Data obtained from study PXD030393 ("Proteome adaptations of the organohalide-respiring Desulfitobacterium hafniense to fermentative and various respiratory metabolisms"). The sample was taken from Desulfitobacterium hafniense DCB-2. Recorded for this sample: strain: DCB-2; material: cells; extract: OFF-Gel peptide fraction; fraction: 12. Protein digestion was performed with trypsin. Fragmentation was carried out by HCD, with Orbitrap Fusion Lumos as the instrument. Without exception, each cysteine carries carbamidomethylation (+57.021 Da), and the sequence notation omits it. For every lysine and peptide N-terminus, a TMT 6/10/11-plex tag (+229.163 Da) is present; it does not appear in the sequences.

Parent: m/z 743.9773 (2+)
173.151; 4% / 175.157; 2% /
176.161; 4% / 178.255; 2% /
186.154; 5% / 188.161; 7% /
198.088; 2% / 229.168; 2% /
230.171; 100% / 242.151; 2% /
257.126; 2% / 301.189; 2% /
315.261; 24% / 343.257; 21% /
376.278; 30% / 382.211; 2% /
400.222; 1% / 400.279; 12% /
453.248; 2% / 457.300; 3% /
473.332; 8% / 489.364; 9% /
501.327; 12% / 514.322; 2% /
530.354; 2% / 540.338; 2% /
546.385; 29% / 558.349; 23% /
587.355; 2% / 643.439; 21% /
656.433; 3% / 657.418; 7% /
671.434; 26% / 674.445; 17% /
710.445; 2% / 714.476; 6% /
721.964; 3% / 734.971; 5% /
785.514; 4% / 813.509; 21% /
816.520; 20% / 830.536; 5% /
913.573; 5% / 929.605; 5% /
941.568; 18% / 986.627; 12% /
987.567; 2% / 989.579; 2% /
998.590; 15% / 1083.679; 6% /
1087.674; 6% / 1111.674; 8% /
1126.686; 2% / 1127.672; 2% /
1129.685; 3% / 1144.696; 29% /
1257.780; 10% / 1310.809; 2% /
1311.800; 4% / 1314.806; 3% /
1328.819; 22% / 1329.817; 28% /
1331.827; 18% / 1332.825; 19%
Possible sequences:
* IGTGLAAQGLK 99%
Calculated monoisotopic mass: 1485.9285 Da | Mass error: +7.8 ppm | Share of listed intensity explained: 75% | From protein: Septum site-determining protein MinD (Dhaf_4346, B8FUT1) | Precursor neutral mass: 1485.940 Da | Termini: one end was not made by the enzyme
Fragment assignments: whole tag = 230.171, y1 = 376.278, y10 = 1144.696, y3 = 546.385, b5 = 671.434, a1 = 315.261, b4 = 558.349, b7 = 813.509, b1 = 343.257, a5 = 643.439, y6 = 816.520, b8 = 941.568, y4 = 674.445, b9 = 998.590, b2 = 400.279, b3 = 501.327, y8 = 986.627, y2 = 489.364, b10 = 1111.674, a3 = 473.332, y4-NH3 = 657.418, y9 = 1087.674, a10 = 1083.679, y7 = 929.605, a8 = 913.573, prec-H2O++ = 734.971, a7 = 785.514, y4-H2O = 656.433, a4 = 530.354, y10-H2O = 1126.686, b4-H2O = 540.338, y10-NH3 = 1127.672, int(AQG) = 257.126, int(GLA) = 242.151